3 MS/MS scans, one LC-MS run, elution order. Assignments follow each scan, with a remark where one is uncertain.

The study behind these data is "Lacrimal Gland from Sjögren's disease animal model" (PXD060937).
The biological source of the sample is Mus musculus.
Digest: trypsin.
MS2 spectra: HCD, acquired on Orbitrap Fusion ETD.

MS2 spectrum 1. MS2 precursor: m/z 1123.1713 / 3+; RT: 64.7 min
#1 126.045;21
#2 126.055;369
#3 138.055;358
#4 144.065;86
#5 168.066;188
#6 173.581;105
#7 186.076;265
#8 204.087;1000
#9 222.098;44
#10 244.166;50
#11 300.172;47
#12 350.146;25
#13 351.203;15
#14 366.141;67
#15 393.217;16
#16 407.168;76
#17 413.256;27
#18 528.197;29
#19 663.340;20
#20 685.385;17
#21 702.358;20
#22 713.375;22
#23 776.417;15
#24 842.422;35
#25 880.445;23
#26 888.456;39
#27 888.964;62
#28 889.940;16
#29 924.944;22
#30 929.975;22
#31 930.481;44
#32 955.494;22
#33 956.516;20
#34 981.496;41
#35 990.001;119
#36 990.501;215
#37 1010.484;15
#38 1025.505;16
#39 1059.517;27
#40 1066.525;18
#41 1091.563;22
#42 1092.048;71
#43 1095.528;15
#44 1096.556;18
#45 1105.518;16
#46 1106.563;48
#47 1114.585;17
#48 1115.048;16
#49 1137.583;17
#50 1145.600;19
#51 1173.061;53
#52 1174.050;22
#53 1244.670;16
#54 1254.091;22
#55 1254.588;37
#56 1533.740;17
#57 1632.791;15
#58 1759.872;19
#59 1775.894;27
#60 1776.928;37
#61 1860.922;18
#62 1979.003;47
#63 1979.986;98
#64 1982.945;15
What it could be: unidentified

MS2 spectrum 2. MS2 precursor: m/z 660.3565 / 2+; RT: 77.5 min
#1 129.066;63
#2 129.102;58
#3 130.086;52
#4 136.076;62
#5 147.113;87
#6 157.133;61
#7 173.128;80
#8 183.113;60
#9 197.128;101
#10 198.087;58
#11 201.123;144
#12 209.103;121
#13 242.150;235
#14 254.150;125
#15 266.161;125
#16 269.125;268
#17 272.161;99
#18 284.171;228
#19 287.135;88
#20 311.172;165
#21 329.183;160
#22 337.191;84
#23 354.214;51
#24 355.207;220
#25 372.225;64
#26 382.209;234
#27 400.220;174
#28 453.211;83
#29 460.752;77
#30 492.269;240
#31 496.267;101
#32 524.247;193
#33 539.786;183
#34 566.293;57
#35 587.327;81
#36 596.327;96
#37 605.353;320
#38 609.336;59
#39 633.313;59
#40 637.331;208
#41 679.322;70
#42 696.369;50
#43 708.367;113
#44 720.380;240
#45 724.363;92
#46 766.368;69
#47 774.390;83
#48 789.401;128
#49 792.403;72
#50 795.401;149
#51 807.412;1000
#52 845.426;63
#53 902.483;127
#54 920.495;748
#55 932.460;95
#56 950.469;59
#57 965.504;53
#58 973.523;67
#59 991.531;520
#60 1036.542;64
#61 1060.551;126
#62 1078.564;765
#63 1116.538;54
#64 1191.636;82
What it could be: no confident match

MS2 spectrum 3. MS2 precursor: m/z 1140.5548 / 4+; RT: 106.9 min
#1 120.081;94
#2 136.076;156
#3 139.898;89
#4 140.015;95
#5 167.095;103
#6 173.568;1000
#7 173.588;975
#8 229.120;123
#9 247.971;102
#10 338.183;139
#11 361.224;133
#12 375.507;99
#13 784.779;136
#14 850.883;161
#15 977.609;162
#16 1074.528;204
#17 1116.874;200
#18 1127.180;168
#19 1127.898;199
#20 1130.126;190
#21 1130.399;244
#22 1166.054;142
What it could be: no confident match